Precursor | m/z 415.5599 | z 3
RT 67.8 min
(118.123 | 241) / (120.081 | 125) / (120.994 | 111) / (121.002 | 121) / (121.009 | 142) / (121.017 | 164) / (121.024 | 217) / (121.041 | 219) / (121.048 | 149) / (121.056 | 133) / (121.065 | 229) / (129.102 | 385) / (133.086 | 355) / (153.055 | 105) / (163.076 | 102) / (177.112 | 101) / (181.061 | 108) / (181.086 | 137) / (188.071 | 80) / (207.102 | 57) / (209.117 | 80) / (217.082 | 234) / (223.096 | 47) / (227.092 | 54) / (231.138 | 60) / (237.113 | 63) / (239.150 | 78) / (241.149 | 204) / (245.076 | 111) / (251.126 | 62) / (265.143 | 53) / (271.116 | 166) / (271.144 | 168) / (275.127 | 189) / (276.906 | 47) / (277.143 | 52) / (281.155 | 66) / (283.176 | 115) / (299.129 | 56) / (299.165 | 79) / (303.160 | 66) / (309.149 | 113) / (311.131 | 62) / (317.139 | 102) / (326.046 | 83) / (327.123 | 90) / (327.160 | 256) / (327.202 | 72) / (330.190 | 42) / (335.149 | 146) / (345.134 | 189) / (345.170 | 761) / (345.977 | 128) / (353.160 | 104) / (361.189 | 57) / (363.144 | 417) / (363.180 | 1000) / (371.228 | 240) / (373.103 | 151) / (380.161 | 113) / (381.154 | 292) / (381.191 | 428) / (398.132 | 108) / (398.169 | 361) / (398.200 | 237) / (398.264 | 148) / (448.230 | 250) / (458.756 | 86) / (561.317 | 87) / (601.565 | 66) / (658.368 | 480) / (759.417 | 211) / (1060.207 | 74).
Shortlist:
- DELKTPIRSW (90%)
Modified residues: none
Chemical formula: C56H89N15O17
Source protein: Protein transport protein Sec23A (SEC23A, Q15436)
Order not shown by the fragments: D1-E2, L3-K4, R8-W10
Peak assignments:
- 217.082: a2
- 245.076: b2
- 448.230: y3
- 561.317: y4
- 658.368: y5
- 759.417: y6

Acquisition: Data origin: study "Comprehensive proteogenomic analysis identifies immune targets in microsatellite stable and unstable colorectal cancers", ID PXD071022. The sample analysed here came from Homo sapiens. Recorded for this sample: material: primary tumor tissue (large intestine); clinical group: colorectal adenocarcinoma; extract: HLA class I peptides (W6/32 immunoprecipitation). The peptides went into the measurement without being digested by a protease. Data were collected on Orbitrap Ascend.